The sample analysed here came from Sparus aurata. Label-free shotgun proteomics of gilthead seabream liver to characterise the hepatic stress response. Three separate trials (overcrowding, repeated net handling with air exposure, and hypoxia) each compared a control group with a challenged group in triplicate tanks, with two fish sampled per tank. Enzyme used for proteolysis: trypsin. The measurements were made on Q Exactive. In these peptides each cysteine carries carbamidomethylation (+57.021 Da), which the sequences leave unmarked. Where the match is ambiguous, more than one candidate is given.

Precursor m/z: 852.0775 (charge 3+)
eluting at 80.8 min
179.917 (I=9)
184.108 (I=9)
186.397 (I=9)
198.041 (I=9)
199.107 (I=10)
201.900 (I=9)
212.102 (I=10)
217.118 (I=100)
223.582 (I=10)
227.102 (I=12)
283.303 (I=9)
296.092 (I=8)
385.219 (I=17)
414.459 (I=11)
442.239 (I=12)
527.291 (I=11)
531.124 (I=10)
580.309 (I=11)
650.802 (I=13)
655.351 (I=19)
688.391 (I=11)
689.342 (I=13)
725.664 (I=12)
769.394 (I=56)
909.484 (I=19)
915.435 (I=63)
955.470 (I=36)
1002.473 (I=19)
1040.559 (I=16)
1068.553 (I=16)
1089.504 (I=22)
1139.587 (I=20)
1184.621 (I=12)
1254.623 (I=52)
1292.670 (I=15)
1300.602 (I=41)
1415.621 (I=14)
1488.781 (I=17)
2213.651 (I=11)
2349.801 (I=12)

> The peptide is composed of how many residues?
The peptide has 23 residues.

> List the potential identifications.
RIDAAQNWLADPNSSPEGEENIK - firm

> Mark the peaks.
  689.342 y6
  915.435 y8
  1002.473 y9
  1089.504 y10
  1300.602 y12
  650.802 y12(2+)
  1415.621 y13
  385.219 b3
  527.291 b5
  655.351 b6
  769.394 b7
  955.470 b8
  1068.553 b9
  1139.587 b10
  1254.623 b11
  184.108 b3-H2O(2+)
  1040.559 a9
  199.107 int(PE-CO)
  212.102 int(PN)
  227.102 int(PE)